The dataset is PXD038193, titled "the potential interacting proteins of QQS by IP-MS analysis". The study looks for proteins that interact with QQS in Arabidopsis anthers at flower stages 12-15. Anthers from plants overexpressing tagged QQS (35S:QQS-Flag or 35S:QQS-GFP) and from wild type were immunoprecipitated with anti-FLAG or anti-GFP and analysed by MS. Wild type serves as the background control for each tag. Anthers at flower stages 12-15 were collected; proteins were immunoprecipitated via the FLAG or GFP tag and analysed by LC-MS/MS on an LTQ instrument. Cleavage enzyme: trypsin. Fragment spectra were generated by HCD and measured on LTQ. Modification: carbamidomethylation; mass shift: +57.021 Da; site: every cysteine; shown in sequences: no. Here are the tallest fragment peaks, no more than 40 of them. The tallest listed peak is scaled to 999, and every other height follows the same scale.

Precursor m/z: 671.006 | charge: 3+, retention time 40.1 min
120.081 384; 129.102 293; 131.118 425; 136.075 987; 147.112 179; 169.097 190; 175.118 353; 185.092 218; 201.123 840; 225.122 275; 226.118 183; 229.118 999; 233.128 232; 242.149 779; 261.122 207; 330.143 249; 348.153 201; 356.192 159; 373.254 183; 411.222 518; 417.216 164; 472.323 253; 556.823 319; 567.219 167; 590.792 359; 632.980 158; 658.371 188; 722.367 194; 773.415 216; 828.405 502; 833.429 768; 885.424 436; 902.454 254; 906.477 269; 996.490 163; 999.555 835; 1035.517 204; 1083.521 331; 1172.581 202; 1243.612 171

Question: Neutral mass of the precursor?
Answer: 2009.996 Da, the result of (m/z minus 1.00728) times 3.

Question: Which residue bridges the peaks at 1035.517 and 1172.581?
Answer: The step is 137.064; histidine (H) has residue mass 137.059 and matches it.

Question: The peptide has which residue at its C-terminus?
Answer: Residue: arginine (R).

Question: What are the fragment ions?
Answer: 175.118 [y1 +R] | 906.477 [y8] | 1035.517 [y9 +E] | 1172.581 [y10 +H] | 1243.612 [y11 +A] | 722.367 [y13 2+ +SI] | 828.405 [y15 2+ +PD] | 885.424 [y16 2+ +N] | 242.149 [b2 +IQ] | 356.192 [b3 +N] | 225.122 [b2-NH3] | 120.081 [imm. F]

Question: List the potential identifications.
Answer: IQNPDSIAHEFTGLQANR 0.99

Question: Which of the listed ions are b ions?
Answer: b2 and b3.

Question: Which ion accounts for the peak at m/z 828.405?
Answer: The m/z 828.405 peak is y15 2+, meaning the last 15 residues (PDSIAHEFTGLQANR), charge 2+.

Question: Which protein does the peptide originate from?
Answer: Protein-tyrosine-phosphatase PTP1 (PTP1, O82656), residues 52 to 69 (not unique: other genes encoding it, 1).

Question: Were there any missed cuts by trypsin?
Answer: No site was missed.